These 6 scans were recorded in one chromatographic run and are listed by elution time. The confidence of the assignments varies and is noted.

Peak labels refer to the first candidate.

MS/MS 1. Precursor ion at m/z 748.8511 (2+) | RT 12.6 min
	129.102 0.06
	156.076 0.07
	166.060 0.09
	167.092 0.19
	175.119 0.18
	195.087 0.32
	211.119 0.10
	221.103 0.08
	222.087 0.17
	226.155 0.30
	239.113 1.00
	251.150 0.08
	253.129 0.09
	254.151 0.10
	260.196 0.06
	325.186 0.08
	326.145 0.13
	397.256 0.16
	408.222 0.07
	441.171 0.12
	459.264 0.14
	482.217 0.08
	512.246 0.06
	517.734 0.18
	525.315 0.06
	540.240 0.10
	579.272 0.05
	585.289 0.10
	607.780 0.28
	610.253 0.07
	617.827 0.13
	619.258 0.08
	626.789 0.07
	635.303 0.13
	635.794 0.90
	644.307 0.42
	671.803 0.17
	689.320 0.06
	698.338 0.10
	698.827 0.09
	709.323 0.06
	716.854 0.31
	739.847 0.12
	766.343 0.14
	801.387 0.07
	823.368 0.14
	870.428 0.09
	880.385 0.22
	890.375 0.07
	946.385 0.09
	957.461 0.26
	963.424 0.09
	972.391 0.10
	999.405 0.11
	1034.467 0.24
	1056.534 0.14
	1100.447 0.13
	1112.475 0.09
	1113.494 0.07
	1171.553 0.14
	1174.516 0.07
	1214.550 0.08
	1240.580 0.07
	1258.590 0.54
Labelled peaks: 239.113 [b2] | 1258.590 [y11] | 957.461 [y8] | 397.256 [y3] | 1056.534 [y9] | 1171.553 [y10] | 326.145 [b3] | 1100.447 [b10] | 441.171 [b4] | 739.847 [p-H2O^2] | 211.119 [a2] | 540.240 [b5] | 972.391 [b9] | 870.428 [y7] | 619.258 [b11^2] | 221.103 [b2-H2O] | 1240.580 [y11-H2O] | 610.253 [b11-H2O^2] | 525.315 [y4] | 260.196 [y2] | 129.102 [y1-H2O] | 512.246 [a5] | 689.320 [y12-H2O^2]
Candidate peptides:
1) THSDVSSEQ(deam)QHLK [95%]
Mass error: -1.8 ppm | Matched intensity: 37% | Cleavages seen: 8 of 12 | Source protein: Glucocorticoid receptor (NR3C1, P04150) | Species: Homo sapiens | Residues whose order the peaks leave open: T1-H2, S7-Q9, L12-K13

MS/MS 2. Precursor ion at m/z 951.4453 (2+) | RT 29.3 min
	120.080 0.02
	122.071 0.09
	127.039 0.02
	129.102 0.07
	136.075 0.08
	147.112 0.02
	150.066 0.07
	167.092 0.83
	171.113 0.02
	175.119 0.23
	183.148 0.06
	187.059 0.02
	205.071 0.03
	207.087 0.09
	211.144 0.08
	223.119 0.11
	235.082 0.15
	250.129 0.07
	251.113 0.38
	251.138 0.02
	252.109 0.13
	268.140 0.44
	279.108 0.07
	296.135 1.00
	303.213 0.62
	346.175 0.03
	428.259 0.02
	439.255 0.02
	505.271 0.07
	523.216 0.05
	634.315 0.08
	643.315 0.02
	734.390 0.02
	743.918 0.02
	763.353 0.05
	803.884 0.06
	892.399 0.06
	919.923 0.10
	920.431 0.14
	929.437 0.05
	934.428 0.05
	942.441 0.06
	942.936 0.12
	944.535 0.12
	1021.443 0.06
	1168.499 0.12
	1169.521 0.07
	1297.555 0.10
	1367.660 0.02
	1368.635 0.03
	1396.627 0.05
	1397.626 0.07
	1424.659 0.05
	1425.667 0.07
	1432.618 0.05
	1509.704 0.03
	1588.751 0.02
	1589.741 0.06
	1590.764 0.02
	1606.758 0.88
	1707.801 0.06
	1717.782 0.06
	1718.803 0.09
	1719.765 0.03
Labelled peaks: 296.135 [b2] | 1606.758 [y13] | 167.092 [a1] | 303.213 [y2] | 268.140 [a2] | 175.119 [y1] | 942.936 [p-NH3^2] | 1168.499 [y9] | 1297.555 [y10] | 634.315 [y5] | 211.144 [int. PL] | 1397.626 [b11] | 505.271 [y4] | 1021.443 [y8] | 803.884 [y13^2] | 183.148 [int. PL-CO] | 942.441 [p-H2O^2] | 1589.741 [y13-NH3] | 892.399 [y7] | 1707.801 [y14] | 1396.627 [y11] | 763.353 [y6] | 1509.704 [y12] | 120.080 [imm F] | 1588.751 [y13-H2O] | 734.390 [b6] | 439.255 [int. PLVE]
Candidate peptides:
1) H(cam)TPLVEFEEEESDKR [70%]
2) (cam)-HTPLVEFEEEESDKR [20%]
Positional isomers that this scan does not fully resolve.
Source protein: Methylcrotonoyl-CoA carboxylase subunit alpha, mitochondrial (MCCC1, Q96RQ3) | Species: Homo sapiens

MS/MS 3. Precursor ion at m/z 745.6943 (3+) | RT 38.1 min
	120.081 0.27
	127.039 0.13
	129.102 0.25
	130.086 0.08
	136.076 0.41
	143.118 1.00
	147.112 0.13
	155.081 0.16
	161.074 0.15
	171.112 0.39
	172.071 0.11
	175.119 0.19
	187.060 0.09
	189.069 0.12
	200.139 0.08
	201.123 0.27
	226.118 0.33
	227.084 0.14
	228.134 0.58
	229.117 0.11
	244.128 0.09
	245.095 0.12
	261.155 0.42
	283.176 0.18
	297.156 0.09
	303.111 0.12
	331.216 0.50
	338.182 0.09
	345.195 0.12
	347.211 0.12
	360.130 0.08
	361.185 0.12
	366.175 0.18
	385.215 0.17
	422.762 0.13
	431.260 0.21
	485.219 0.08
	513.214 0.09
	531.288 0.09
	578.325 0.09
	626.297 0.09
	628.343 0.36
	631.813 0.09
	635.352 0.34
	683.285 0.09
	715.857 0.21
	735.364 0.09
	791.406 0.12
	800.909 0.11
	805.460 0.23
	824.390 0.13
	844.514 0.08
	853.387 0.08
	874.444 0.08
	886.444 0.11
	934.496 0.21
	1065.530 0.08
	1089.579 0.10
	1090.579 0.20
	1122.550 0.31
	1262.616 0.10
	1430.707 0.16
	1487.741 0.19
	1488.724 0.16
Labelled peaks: none
Candidate peptides: no peptide assigned

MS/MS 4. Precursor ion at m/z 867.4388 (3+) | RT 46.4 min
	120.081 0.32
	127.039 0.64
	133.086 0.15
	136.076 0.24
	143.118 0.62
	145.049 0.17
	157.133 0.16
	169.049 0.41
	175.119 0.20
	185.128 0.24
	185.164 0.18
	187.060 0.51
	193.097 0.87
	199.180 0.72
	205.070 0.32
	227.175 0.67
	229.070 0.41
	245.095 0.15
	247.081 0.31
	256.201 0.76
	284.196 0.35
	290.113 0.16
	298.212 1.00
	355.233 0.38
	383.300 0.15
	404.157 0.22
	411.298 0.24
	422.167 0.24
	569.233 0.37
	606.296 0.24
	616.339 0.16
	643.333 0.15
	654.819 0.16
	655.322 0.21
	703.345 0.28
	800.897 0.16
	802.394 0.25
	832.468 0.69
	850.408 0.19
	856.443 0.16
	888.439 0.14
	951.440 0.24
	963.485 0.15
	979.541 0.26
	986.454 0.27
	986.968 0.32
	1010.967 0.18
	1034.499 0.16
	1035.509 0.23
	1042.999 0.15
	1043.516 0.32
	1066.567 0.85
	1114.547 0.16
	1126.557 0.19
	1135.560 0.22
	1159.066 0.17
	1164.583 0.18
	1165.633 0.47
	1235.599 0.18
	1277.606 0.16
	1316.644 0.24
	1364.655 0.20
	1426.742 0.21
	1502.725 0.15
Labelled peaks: 298.212 [b3] | 199.180 [a2] | 227.175 [b2] | 120.081 [imm F] | 411.298 [b4] | 1364.655 [y13] | 175.119 [y1] | 850.408 [y8] | 1235.599 [y23-NH3^2] | 1277.606 [y12] | 963.485 [y9] | 383.300 [a4]
Candidate peptides:
1) LIALLANGEFH(cam)SGEQLGETLGMSR [20%]
2) (cam)-LIALLANGEFHSGEQLGETLGMSR [10%]
Positional isomers that this scan does not fully resolve.

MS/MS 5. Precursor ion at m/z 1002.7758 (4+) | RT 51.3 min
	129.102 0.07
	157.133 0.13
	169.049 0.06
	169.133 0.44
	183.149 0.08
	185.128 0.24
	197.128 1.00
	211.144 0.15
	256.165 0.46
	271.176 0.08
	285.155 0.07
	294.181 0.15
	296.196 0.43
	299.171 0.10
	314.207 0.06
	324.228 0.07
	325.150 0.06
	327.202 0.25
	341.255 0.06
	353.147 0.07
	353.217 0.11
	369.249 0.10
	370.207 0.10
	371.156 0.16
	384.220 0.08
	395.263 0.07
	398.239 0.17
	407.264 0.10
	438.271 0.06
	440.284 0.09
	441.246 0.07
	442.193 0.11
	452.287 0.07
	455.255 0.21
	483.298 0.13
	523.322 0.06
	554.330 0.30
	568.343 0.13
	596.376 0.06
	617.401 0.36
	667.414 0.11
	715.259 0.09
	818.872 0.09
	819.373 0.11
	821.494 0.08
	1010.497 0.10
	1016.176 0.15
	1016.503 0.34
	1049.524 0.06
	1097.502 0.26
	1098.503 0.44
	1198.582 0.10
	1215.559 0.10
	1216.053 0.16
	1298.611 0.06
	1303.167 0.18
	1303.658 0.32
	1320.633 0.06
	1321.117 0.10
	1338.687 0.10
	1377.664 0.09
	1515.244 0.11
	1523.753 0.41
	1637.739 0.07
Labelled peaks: 256.165 [b3] | 296.196 [int. VPV] | 1523.753 [y27^2] | 617.401 [y5] | 1016.503 [y27^3 13C] | 1303.658 [y22^2 13C] | 327.202 [int. AIAA] | 185.128 [b2] | 1303.167 [y22^2] | 371.156 [int. PGTD] | 294.181 [y2] | 1016.176 [y27^3] | 568.343 [b7] | 157.133 [a2] | 442.193 [int. PGTDA] | 667.414 [b8] | 353.217 [int. GVPV] | 1515.244 [y27-NH3^2] | 1338.687 [y23^2] | 369.249 [b4] | 299.171 [int. AAGV] | 407.264 [y3] | 440.284 [b5] | 821.494 [y7] | 129.102 [y1-H2O] | 395.263 [int. VPVV] | 324.228 [int. PII] | 341.255 [a4]
Candidate peptides:
1) AIAIAAGVPVVPGTDAPITSLH(cam)EAHEFSNTYGFPIIFK [15%]
2) AIAIAAGVPVVPGTDAPITSLHEAH(cam)EFSNTYGFPIIFK [15%]
Positional isomers that this scan does not fully resolve.

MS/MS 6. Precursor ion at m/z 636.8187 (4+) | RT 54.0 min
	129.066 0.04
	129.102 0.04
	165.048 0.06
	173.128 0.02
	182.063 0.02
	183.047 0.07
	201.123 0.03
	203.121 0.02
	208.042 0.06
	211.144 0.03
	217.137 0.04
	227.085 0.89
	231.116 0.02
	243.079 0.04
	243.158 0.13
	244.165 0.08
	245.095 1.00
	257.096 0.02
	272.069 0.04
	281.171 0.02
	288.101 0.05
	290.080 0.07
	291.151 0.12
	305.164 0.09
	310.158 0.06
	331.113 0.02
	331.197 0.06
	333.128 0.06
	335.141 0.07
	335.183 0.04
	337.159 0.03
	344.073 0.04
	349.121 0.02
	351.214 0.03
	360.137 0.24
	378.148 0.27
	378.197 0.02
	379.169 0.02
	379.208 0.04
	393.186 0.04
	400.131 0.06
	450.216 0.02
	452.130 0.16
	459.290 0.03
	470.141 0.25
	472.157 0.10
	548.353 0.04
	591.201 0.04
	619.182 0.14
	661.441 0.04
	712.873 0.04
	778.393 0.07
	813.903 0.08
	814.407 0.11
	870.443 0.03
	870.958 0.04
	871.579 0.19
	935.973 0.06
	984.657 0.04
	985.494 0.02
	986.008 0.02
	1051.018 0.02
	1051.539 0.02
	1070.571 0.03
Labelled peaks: 814.407 [y12^2 13C] | 244.165 [y2] | 813.903 [y12^2] | 778.393 [y11^2] | 331.197 [y3] | 935.973 [y14^2] | 129.066 [b2] | 712.873 [y10^2] | 129.102 [y1-H2O] | 1070.571 [y9] | 459.290 [y4] | 870.443 [y13^2] | 985.494 [y15^2] | 1051.018 [y16^2]
Candidate peptides:
1) AGDSLMVMIAMK(bio)MEHTIKSPK [40%]

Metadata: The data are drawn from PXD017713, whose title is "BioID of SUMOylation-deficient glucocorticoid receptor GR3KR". The sample originates from Homo sapiens. Biotinylated proteins purified on Strep-Tactin beads, eluted with biotin, reduced, alkylated, trypsin digested, C18 cleanup; nanoLC C18 60-min gradient on Orbitrap Elite, DDA top20 CID in ion trap. The sample: strain: Flp-In 293 T-REx; material: cells; genotype: BirA*-GR3KR SUMOylation-deficient glucocorticoid receptor (K277,293,703R), tetracycline-inducible; treatment: vehicle (ethanol); time: 6 h; extract: Strep-Tactin biotin pull-down. Proteolysis was carried out with trypsin. MS/MS on LTQ Orbitrap Elite, fragmentation by HCD.